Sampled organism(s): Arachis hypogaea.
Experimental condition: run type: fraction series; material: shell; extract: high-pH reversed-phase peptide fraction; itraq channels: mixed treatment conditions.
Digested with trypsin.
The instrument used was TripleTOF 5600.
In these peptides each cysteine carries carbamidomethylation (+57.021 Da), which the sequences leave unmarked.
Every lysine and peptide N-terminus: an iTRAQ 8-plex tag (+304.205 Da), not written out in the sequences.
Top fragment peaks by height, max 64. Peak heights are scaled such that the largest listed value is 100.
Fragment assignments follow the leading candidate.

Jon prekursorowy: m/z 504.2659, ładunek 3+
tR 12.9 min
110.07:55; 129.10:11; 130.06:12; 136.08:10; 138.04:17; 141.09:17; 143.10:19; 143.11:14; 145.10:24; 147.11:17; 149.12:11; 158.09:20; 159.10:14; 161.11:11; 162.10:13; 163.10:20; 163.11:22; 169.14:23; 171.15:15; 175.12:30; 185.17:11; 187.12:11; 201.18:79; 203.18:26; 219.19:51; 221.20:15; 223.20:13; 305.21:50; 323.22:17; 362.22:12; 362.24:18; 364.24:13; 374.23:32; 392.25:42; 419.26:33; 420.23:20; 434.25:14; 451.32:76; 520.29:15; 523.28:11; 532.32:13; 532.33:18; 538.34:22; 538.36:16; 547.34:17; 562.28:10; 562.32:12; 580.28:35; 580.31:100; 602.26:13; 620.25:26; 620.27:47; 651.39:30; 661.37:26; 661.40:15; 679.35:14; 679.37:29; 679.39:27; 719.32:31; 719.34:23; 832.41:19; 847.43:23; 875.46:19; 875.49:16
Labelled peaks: 175.12 y(1) +R, 620.27 y(5), 719.32 y(6) +V, 832.41 y(7) +I, 392.25 b(1) +S, 523.28 b(2) +M, 580.31 b(3) +G, 679.37 b(4) +V, 158.09 y(1)-NH3, 602.26 y(5)-H2O, 661.37 b(4)-H2O, 364.24 a(1), 305.21 intact tag
Plausible peptides:
1) SMGVIVDSNER (prob. 99%)
Molecular formula: C55[13C]7H107N18[15N]O22S; Theoretical neutral mass: 1509.7764 Da; Precursor mass error: -0.3 ppm; Share of listed intensity explained: 28%; Precursor neutral mass: 1509.776 Da